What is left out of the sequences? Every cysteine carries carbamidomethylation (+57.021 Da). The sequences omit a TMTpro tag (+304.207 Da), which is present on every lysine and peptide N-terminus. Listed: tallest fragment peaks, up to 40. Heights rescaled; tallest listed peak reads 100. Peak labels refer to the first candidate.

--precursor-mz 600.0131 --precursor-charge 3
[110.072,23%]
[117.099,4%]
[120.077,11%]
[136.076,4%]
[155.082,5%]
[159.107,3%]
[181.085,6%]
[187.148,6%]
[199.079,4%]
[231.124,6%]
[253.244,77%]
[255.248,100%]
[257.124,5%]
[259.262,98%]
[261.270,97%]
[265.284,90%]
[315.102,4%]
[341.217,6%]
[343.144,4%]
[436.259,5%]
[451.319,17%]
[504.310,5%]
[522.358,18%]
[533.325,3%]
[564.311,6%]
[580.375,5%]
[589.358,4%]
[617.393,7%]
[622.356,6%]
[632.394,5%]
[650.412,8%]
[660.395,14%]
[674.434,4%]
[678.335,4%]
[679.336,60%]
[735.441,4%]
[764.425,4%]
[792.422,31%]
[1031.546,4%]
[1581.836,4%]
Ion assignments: y1 +K 451.319 | y2 +A 522.358 | y3 +Q 650.412 | b1 +M 436.259 | b3 +GA 564.311 | b4 +D 679.336 | b5 +L 792.422 | b8-H2O 1031.546 | a5 764.425
Hits:
* MGADLLGSVQAK	0.90
Modified residues: only the fixed ones | Formula: C66[13C]14H138N16[15N]4O23S | Error: -7.8 ppm | Bond coverage: 7 of 11

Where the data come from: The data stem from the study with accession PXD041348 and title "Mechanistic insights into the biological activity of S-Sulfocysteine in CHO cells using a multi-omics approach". The sample comes from Cricetulus griseus. The study examines how S-sulfocysteine, a cysteine derivative used in feeds, is taken up and metabolized by antibody-producing CHO-K1 GS cells during a fed-batch process. Cells fed cysteine or S-sulfocysteine were sampled over culture days for metabolomics and TMT-based proteomics. These runs are high-pH fractions of one TMT-multiplexed day-10 proteome sample. Conditions of this sample: run type: fraction series; strain: CHO-K1 GS; material: cells; extract: tryptic peptides, high pH reversed-phase fraction; fraction: fraction 3. Enzymatic digestion was performed using trypsin. The data come from timsTOF Pro.